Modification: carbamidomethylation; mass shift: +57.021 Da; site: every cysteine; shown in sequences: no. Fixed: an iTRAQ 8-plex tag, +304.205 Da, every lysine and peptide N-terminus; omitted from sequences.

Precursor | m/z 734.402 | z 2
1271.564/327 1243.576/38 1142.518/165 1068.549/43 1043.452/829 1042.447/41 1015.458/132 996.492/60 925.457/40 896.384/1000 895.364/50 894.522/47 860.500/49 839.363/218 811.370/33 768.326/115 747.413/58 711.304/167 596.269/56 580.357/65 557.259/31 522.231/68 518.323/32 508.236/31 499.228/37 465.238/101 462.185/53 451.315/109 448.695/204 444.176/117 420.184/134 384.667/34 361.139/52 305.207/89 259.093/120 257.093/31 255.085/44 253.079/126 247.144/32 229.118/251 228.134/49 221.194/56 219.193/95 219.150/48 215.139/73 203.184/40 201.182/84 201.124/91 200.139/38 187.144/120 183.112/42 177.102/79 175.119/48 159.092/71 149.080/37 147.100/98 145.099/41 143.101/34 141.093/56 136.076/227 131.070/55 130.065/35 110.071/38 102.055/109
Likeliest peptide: NVYDEAINLL
Confidence in the match: very low, 25%
Competing matches: none in contention
What each peak is:
- b2, 518.323
- b5, 925.457
- b6, 996.492
- imm. E, 102.055
- imm. Y, 136.076

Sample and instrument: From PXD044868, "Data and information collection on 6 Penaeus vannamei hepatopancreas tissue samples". Taxonomy: Penaeus vannamei. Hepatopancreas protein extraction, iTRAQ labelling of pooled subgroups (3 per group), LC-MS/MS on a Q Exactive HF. Sample details: material: hepatopancreas; treatment: white spot syndrome virus infection; time: 12 h post infection. The protease here was trypsin. Source instrument: Q Exactive HF.